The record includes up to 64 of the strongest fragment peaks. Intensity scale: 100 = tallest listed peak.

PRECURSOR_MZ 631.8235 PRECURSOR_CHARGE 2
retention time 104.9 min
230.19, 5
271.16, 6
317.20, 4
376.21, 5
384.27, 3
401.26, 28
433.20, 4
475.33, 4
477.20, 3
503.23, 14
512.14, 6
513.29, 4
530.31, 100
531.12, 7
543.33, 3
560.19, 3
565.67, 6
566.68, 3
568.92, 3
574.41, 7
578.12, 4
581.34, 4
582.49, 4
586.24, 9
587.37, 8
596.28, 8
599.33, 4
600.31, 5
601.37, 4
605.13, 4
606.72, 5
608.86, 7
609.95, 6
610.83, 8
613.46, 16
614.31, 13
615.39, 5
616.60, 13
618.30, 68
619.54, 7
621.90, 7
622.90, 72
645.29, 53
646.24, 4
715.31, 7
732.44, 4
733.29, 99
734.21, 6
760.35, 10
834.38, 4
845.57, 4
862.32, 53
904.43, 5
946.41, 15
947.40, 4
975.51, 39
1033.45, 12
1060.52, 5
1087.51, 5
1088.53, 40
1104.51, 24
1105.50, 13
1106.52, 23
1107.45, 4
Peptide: [TMT6plex]-SGEDDELLR 99%
Precursor error: -2.3 ppm | From protein: Protein unc-45 homolog A (Unc45a, Q32PZ3) | Protein positions: 827-835 | Organism: Rattus norvegicus | Measured neutral mass: 1261.632 Da | Termini: one end was not made by the enzyme
Peak identities: 530.31 y4, 733.29 b5, 622.90 precursor-H2O++, 618.30 b4, 862.32 b6, 645.29 y5, 1088.53 b8, 975.51 b7, 401.26 y3, 946.41 y8, 503.23 b3, 760.35 y6, 531.12 y4 M+1, 715.31 b5-H2O, 734.21 b5 M+1, 271.16 y2-NH3, 600.31 b4-H2O, 1060.52 a8, 317.20 b1, 834.38 a6, 646.24 y5 M+1, 475.33 a3, 384.27 y3-NH3

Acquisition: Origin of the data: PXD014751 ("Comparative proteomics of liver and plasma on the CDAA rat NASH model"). The sample was obtained from Rattus norvegicus. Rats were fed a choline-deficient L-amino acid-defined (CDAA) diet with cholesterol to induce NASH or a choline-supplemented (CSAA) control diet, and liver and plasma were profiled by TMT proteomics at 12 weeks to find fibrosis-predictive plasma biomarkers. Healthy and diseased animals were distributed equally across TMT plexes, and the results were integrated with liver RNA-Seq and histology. Recorded for this sample: strain: Han Wistar (RjHan:WI); time: 12 weeks on diet; diet: CDAA and CSAA animals mixed in one TMT plex. Proteolysis: trypsin. Fragmentation by CID; spectra measured on Orbitrap Fusion Lumos. Fragments were measured at unit resolution, so match them within 0.5 m/z.